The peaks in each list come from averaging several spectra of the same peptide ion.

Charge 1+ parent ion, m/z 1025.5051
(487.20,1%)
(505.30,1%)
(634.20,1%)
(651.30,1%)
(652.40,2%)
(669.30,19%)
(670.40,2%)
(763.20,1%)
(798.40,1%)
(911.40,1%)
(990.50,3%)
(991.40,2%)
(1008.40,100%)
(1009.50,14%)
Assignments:
669.30 y5+
1008.40 p-NH3+
670.40 y5+ iso1
Match: NIEFFEAR [confident, 99%]
Mods: none
Theoretical neutral mass: 1024.4978 Da
Protein: Large ribosomal subunit protein bL9 (rplI, P0A7R1)
Location: 43-50
Residues the ladder does not order: N1-E3, F4-R8

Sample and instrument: Species sampled: Escherichia coli. Fragmentation was done with CID. MS2 resolution: low (0.5 m/z tolerance).